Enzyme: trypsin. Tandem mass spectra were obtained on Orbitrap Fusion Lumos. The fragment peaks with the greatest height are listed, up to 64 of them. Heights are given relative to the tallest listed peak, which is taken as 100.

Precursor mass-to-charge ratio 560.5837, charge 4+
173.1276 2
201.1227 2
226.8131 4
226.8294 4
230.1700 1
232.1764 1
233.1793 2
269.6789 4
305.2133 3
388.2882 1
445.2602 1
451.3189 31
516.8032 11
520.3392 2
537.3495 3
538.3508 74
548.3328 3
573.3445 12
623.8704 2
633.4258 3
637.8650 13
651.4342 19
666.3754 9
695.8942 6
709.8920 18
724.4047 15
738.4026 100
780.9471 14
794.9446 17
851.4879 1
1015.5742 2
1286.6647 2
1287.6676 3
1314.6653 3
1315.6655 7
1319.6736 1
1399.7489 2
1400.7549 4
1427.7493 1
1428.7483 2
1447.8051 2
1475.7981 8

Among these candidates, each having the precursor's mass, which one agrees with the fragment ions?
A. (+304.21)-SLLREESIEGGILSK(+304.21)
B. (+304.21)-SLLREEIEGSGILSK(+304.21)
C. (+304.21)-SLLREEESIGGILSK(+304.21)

Which one? B, (+304.21)-SLLREEIEGSGILSK(+304.21). Matched b and y ions per candidate: 10 for A, 13 for B and 10 for C.

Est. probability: 99%
Peak assignments:
738.4026,b11(2+)
538.3508,y2
451.3189,y1
651.4342,y3
709.8920,b10(2+)
794.9446,b12(2+)
724.4047,y11-18(2+)
637.8650,b8(2+)
573.3445,b7(2+)
516.8032,b6(2+)
666.3754,b9(2+)
1475.7981,b11
269.6789,y2(2+)
1400.7549,b10-18
633.4258,y3-18
305.2133,whole tag
520.3392,y2-18
1015.5742,b6-17
201.1227,internal LS
173.1276,internal LS-28
1447.8051,y11-18
851.4879,b13(2+)